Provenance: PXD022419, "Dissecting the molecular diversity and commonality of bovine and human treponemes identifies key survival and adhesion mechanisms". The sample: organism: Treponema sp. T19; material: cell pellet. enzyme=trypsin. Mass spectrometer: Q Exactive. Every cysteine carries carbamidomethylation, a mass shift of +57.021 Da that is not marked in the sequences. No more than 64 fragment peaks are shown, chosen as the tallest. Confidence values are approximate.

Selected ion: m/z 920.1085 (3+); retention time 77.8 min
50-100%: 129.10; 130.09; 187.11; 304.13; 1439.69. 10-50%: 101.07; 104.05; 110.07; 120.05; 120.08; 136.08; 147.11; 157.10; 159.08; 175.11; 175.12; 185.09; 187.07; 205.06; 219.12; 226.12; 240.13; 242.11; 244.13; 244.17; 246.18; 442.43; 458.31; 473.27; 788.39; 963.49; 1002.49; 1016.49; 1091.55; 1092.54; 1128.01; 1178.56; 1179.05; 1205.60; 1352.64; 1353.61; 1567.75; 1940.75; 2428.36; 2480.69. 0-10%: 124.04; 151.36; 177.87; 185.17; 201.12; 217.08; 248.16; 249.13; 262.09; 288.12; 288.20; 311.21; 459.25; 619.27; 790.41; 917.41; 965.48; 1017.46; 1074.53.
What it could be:
  VGM[+15.9949]VTDAGTIDDKSFNQGTW[+31.9898]EGIIR (confidence 0.85)
Modified residues: oxidation on M3 and dioxidation on W20
Molecular formula: C117H184N32O43S
Calculated monoisotopic mass: 2757.2916 Da
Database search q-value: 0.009
Residues the ladder does not order: V1-G2, T5-D6, A7-K13, G18-E21, G22-I23
What each peak is:
304.13  b3
1439.69  y12
129.10  a2
120.08  imm(F)
1352.64  y11
963.49  y8
240.13  b3-64
157.10  b2
175.12  y1
1091.55  y9
788.39  y6-17
1178.56  y21(2+)
104.05  imm(M)
101.07  imm(Q)
458.31  y4
1205.60  y10
619.27  b6
288.20  y2
1074.53  y9-17
288.12  int. TDA